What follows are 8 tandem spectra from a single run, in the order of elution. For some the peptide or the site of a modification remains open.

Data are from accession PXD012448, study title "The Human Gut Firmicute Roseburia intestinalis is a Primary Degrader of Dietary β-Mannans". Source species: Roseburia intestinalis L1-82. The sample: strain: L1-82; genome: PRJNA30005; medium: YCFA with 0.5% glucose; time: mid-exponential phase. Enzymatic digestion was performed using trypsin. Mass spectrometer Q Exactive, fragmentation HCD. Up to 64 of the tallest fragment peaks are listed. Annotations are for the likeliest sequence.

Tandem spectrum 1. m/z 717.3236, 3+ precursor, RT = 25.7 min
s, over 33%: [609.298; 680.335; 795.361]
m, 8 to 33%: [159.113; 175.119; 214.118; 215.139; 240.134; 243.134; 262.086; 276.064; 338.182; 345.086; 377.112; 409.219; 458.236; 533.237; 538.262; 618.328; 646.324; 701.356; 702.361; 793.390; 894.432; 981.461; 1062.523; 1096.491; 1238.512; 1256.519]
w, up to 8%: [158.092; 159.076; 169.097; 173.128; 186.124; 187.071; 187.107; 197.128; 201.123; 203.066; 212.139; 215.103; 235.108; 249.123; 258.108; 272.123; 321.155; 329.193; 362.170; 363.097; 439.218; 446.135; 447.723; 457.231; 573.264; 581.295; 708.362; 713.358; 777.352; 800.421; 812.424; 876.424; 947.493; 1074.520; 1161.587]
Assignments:
175.119,y1 +R
338.182,y2 +Y
409.219,y3 +A
538.262,y4 +E
609.298,y5 +A
680.335,y6 +A
795.361,y7 +D
981.461,y9 +SV
1096.491,y10 +D
533.237,b4
646.324,b5 +I
793.390,b6 +F
894.432,b7 +T
447.723,b7++
1256.519,b10 +C[Carbamidomethyl]DS
158.092,y1-NH3
321.155,y2-NH3
777.352,y7-H2O
240.134,b2-NH3
876.424,b7-H2O
1238.512,b10-H2O
618.328,a5
159.076,internal DA-CO
159.113,internal SV-CO
169.097,internal SV-H2O
187.071,internal DA
187.107,internal SV
203.066,internal DS
215.103,internal VD
235.108,internal AY
249.123,internal FT
258.108,internal DAA
262.086,internal TC[Carbamidomethyl]
272.123,internal AAE
276.064,internal C[Carbamidomethyl]D
345.086,internal C[Carbamidomethyl]DS-H2O
363.097,internal C[Carbamidomethyl]DS
377.112,internal TC[Carbamidomethyl]D
Best match: [Carbamidomethyl]-AKEM[Oxidation]IFTC[Carbamidomethyl]DSVDAAEAYR
Probability correct: 65%
Close rivals: AK[Carbamidomethyl]EM[Oxidation]IFTC[Carbamidomethyl]DSVDAAEAYR (confidence 5%)
The doubt is over which residue is modified.

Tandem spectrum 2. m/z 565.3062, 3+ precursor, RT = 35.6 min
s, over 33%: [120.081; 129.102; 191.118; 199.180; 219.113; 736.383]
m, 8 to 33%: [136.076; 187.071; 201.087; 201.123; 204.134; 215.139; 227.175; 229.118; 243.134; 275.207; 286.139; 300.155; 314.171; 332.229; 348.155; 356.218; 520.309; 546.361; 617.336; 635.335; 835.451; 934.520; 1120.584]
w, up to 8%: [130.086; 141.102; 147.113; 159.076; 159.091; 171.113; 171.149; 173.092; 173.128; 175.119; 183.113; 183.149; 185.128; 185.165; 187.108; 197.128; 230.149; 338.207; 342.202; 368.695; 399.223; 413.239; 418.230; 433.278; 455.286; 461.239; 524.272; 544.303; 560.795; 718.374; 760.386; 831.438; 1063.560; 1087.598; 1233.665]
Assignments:
147.113,y1 +K
332.229,y2 +K[Carbamidomethyl]
433.278,y3 +T
520.309,y4 +S
635.335,y5 +D
736.383,y6 +T
368.695,y6++
835.451,y7 +V
418.230,y7++
934.520,y8 +V
1063.560,y9 +E
1120.584,y10 +G
560.795,y10++
1233.665,y11 +L
617.336,y11++
219.113,b2 +FA
348.155,b3 +E
461.239,b4 +L
760.386,b7 +LGE
129.102,y1-H2O
130.086,y1-NH3
718.374,y6-H2O
191.118,a2
159.076,internal GE-CO
171.113,internal LG
173.092,internal AE-CO
173.128,internal VT-CO
183.113,internal VT-H2O
187.071,internal GE
199.180,internal LL-CO
201.087,internal AE
201.123,internal VT
215.139,internal EL-CO
227.175,internal LL
229.118,internal EV
243.134,internal EL
286.139,internal GEV
300.155,internal LGE
314.171,internal AEL
338.207,internal ELL-H2O
356.218,internal ELL
399.223,internal LGEV
413.239,internal ELLG
120.081,Imm-F
Best match: FAELLGEVVTDSTK[Carbamidomethyl]K
Probability correct: 70%

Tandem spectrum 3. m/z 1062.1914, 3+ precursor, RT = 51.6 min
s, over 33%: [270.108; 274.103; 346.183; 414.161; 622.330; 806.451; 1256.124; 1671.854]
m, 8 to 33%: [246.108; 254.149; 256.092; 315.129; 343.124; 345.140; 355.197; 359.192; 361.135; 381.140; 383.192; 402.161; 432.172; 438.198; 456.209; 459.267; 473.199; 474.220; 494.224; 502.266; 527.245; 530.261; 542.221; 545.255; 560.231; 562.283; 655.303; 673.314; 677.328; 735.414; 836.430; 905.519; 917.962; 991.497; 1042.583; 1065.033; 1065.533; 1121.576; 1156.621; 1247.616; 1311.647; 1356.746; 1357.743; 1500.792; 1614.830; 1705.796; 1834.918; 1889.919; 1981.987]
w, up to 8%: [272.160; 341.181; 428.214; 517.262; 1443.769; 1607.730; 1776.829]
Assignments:
346.183,y4
459.267,y5 +I
622.330,y6 +Y
735.414,y7 +I
806.451,y8 +A
905.519,y9 +V
1042.583,y10 +H
1156.621,y11 +N
1356.746,y13 +SI
1443.769,y14 +S
1500.792,y15 +G
1614.830,y16 +N
1671.854,y17 +G
836.430,y17++
1834.918,y18 +Y
917.962,y18++
1981.987,y19 +F
991.497,y19++
1065.033,y20++ +F
1121.576,y21++ +L
1256.124,y24++ +PGD
272.160,b3 +ISA
359.192,b4 +S
474.220,b5 +D
545.255,b6 +A
673.314,b7 +Q
1247.616,y24-NH3++
1311.647,y25-NH3++
254.149,b3-H2O
341.181,b4-H2O
456.209,b5-H2O
527.245,b6-H2O
655.303,b7-H2O
517.262,a6
246.108,internal SAS
256.092,internal ASD-H2O
270.108,internal PGD
274.103,internal ASD
315.129,internal DAQ
345.140,internal ASDA
361.135,internal SASD
383.192,internal PGDL
402.161,internal SDAQ
530.261,internal PGDLF
677.328,internal PGDLFF
1065.533,y20++ isotope
1357.743,y13 isotope
Best match: ISASDAQPGDLFFYGNGSSINHVAIYIGGGR as its M+1 isotope
Probability correct: 99%
Cleavages seen: 22 of 30

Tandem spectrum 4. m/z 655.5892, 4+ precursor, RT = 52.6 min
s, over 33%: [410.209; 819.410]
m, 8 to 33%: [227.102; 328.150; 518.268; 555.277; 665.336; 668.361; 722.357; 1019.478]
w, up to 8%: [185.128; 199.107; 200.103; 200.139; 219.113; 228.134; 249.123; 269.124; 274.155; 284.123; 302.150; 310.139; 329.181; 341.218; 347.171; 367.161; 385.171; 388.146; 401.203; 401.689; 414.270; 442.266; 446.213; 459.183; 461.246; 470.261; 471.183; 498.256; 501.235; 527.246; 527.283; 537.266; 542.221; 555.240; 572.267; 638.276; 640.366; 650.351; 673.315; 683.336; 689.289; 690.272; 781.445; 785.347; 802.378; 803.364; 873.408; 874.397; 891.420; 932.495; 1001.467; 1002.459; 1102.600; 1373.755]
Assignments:
461.246,y4
518.268,y5 +G
665.336,y6 +F
722.357,y7 +G
819.410,y8 +P
410.209,y8++
932.495,y9 +I
1102.600,y11 +GI
1373.755,y14 +TGL
185.128,b2 +IA
501.235,b5 +SDN
572.267,b6 +A
673.315,b7 +T
891.420,b9 +FA
1019.478,b10 +Q
401.203,y8-H2O++
555.240,b6-NH3
802.378,b8-H2O
873.408,b9-H2O
874.397,b9-NH3
1001.467,b10-H2O
1002.459,b10-NH3
199.107,internal PE-CO
200.103,internal AQ
219.113,internal FA
227.102,internal PE
228.134,internal GLG
249.123,internal TF
302.150,internal PGF
310.139,internal PET-H2O
328.150,internal PET
329.181,internal TGLG
341.218,internal GLGI
347.171,internal FAQ
385.171,internal PETG
388.146,internal ASDN
498.256,internal PETGL
555.277,internal PETGLG
Best match: IASDNATFAQPETGLGIIPGFGGTQR as its M+1 isotope
Probability correct: 99%
Cleavages seen: 14 of 25 | Protein match: short-chain-enoyl-CoA hydratase (crt, C7G753)

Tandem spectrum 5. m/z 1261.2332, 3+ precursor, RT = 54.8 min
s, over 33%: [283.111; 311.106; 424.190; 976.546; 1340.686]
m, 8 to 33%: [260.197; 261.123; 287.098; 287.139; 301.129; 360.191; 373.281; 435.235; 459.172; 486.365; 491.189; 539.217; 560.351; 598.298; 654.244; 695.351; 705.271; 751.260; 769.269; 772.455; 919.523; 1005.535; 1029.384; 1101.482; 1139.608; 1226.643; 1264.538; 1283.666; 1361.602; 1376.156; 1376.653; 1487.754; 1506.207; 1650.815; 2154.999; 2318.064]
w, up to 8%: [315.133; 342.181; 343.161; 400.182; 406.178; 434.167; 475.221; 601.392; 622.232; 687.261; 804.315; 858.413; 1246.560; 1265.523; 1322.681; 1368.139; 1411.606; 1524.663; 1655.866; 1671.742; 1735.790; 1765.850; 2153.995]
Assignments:
260.197,y2 +IK
373.281,y3 +I
486.365,y4 +I
601.392,y5 +D
772.455,y7 +GN
919.523,y8 +F
976.546,y9 +G
1139.608,y10 +Y
1226.643,y11 +S
1283.666,y12 +G
1340.686,y13 +G
1487.754,y14 +F
1650.815,y15 +Y
1765.850,y16 +D
2153.995,y20
1376.156,y25++
1506.207,y27++ +PY
311.106,b2 +M[Oxidation]Y
424.190,b3 +L
539.217,b4 +D
654.244,b5 +D
769.269,b6 +D
1029.384,b8 +PY
1322.681,y13-H2O
360.191,b3-CH4SO
406.178,b3-H2O
475.221,b4-CH4SO
705.271,b6-CH4SO
751.260,b6-H2O
283.111,a2
261.123,internal PY
287.098,internal GND
301.129,internal HY
343.161,internal NDI
400.182,internal GNDI
434.167,internal FGND
435.235,internal PSIH
459.172,internal LDDD
598.298,internal PSIHY
695.351,internal PYPSIH
1376.653,y25++ isotope
2154.999,y20 isotope
Best match: M[Oxidation]YLDDDPYPSIHYTGTEDYFGGSYGFGNDIIIK as its M+2 isotope
Probability correct: 99%
Cleavages seen: 21 of 32

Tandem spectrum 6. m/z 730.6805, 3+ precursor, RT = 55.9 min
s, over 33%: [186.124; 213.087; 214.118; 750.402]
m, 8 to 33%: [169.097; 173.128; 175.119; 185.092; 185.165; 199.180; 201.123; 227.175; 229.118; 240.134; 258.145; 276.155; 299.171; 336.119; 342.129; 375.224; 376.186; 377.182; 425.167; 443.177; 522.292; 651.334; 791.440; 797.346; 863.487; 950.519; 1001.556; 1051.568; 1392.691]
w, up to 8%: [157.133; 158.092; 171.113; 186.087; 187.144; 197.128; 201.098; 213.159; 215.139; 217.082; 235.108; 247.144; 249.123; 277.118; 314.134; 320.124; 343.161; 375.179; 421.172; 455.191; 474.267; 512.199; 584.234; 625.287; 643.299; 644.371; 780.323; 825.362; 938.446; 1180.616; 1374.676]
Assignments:
276.155,y2 +EK
375.224,y3 +V
522.292,y4 +F
651.334,y5 +E
750.402,y6 +V
863.487,y7 +L
950.519,y8 +S
1051.568,y9 +T
1180.616,y10 +E
1392.691,y12 +PD
214.118,b2 +NV
377.182,b3 +Y
797.346,b7
258.145,y2-H2O
1374.676,y12-H2O
780.323,b7-NH3
186.124,a2
173.128,internal SL-CO
185.092,internal PD-CO
185.165,internal LV-CO
201.123,internal SL
213.087,internal PD
213.159,internal LV
229.118,internal VE
247.144,internal FV
249.123,internal FT
277.118,internal EF
314.134,internal TPD
320.124,internal GDF
336.119,internal YGD
342.129,internal PDE
376.186,internal VEF
421.172,internal GDFT
443.177,internal TPDE
Best match: NVYGDFTPDETSLVEFVEK as its M+1 isotope
Probability correct: 99%
Cleavages seen: 12 of 18 | Protein match: Tail assembly chaperone (RIL182_02237, C7GBZ8)

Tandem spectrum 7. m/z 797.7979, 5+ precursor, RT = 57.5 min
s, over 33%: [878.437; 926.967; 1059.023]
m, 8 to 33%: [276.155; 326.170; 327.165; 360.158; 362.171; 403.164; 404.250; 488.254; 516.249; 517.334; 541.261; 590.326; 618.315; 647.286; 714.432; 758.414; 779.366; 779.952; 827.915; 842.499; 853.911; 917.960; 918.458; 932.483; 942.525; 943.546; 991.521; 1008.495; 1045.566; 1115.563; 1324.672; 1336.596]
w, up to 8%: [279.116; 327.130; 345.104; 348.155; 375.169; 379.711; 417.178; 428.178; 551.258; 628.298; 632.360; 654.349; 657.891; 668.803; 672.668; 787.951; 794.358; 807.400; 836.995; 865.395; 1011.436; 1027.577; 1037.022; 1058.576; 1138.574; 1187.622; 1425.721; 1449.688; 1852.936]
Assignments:
276.155,y2 +EK
404.250,y3 +K
517.334,y4 +I
632.360,y5 +D
842.499,y7 +PL
943.546,y8 +T
1058.576,y9 +D
1187.622,y10 +E
1324.672,y11 +H
1425.721,y12 +T
827.915,y14++ +TQ
878.437,y15++ +T
1852.936,y16 +P
926.967,y16++
618.315,y16+++
1008.495,y17++ +Y
672.668,y17+++
1059.023,y18++ +T
1115.563,y19++ +I
403.164,b4
516.249,b5 +I
647.286,b6 +M
794.358,b7 +F
865.395,b8 +A
917.960,y16-H2O++
918.458,y16-NH3++
375.169,a4
488.254,a5
279.116,internal MF
326.170,internal PLD
348.155,internal FAE
360.158,internal DMI
362.171,internal TYP
Best match: GVDMIMFAESLGGTETLITYPTTQTHEDTPLDIKEK as its M+3 isotope
Probability correct: 99%
Cleavages seen: 21 of 35 | Protein match: Cys/Met metabolism PLP-dependent enzyme (mccB, C7GD73)

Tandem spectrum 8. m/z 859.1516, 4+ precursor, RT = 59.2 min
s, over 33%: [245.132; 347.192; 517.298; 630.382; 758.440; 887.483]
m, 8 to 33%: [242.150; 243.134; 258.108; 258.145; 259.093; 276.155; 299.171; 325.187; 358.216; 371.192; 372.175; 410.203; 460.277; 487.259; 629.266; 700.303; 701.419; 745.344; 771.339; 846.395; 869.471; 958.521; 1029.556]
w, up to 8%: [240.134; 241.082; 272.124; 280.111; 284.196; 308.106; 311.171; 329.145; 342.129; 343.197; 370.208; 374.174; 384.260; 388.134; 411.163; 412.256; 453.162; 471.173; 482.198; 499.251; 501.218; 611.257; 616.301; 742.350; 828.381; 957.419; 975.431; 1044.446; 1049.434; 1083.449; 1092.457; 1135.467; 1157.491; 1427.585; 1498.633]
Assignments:
276.155,y2 +EK
347.192,y3 +A
460.277,y4 +I
517.298,y5 +G
630.382,y6 +I
701.419,y7 +A
758.440,y8 +G
887.483,y9 +E
958.521,y10 +A
1029.556,y11 +A
245.132,b2 +ML
358.216,b3 +L
487.259,b4 +E
616.301,b5 +E
745.344,b6 +E
846.395,b7 +T
975.431,b8 +E
1135.467,b9 +C[Carbamidomethyl]
1092.457,b18++
258.145,y2-H2O
869.471,y9-H2O
828.381,b7-H2O
957.419,b8-H2O
1083.449,b18-H2O++
241.082,internal EE-H2O
242.150,internal LAG
243.134,internal LE
258.108,internal AEG
259.093,internal EE
272.124,internal AAE
280.111,internal C[Carbamidomethyl]F-CO
284.196,internal IGI
299.171,internal GAIG
308.106,internal C[Carbamidomethyl]F
329.145,internal AAEG
371.192,internal EGAI
372.175,internal LEE
388.134,internal EEE
411.163,internal GHES
501.218,internal LEEE
Best match: MLLEEETEC[Carbamidomethyl]FC[Carbamidomethyl]FLAGHESFAAAEGAIGIAEK as its M+3 isotope
Probability correct: 99%
Cleavages seen: 19 of 30 | Protein match: GGGtGRT protein (RIL182_01792, C7GFG3)